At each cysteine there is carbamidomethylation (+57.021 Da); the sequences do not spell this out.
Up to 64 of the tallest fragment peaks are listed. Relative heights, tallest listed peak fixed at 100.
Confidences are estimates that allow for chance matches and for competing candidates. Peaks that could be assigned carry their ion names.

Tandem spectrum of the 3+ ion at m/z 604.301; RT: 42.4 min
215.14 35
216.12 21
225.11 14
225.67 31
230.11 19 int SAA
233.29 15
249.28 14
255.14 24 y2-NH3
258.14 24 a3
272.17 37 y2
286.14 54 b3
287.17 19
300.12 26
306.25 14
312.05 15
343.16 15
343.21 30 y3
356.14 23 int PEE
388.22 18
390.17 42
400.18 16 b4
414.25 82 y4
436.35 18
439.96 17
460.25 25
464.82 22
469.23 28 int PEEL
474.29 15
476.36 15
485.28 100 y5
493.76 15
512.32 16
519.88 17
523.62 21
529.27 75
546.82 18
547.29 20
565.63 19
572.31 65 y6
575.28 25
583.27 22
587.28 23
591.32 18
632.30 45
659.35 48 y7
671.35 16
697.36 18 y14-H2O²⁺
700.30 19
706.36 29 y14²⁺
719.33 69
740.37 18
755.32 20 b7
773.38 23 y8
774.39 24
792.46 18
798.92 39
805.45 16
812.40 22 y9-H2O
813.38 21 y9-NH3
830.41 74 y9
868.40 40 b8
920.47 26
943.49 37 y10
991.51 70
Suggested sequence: DGINPEELLGNSSAAAPR
ID confidence: near certain, 99%
Monoisotopic mass: 1809.8857 Da | Share of listed intensity explained: 44% | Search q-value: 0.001 | Precursor neutral mass: 1809.881 Da | Peptide ends: one end was not made by the enzyme | Order not fixed by the main ion series: D1-I3, P5-E7, P17-R18

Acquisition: Digestion protease: trypsin. Instrument and fragmentation method: Orbitrap Exploris 480, HCD.